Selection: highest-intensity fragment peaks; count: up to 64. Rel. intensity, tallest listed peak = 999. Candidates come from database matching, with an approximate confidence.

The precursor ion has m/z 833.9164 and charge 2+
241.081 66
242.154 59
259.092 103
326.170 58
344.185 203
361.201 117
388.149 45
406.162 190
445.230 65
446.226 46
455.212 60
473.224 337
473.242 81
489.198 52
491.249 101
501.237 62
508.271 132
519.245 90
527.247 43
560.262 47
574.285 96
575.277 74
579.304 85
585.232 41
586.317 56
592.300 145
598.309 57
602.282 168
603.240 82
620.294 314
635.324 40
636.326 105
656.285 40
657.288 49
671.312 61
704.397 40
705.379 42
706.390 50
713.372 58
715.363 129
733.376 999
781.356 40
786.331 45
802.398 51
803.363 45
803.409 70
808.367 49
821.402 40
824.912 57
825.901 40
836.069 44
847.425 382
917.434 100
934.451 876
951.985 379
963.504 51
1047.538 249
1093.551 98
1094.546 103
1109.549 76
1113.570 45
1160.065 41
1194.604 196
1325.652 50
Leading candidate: TLEEFISNPGAFWR
Confidence: 0.99
Elemental formula: C78H111N19O22
Theoretical neutral mass: 1665.8151 Da
Error: +1.9 ppm
Share of listed intensity explained: 69%
Backbone bonds with an ion: 10 of 13
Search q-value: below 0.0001
Precursor neutral mass: 1665.818 Da
Matched peaks: 361.201: y(2), 508.271: y(3), 579.304: y(4), 636.326: y(5), 847.425: y(7), 1047.538: y(9), 1194.604: y(10), 344.185: b(3), 473.224: b(4), 620.294: b(5), 733.376: b(6), 934.451: b(8), 326.170: b(3)-H2O, 455.212: b(4)-H2O, 602.282: b(5)-H2O, 715.363: b(6)-H2O, 802.398: b(7)-H2O, 917.434: b(8)-NH3, 445.230: a(4), 592.300: a(5), 705.379: a(6), 824.912: prec-H2O^2, 241.081: int. EE-H2O, 259.092: int. EE, 388.149: int. EEF-H2O, 406.162: int. EEF, 519.245: int. LEEF

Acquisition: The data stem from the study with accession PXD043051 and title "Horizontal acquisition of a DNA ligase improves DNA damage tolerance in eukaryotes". Organism of origin: Adineta vaga. Sample conditions: material: whole animal soluble protein extract. The protease here was trypsin. Mass spectrometer used: timsTOF Pro.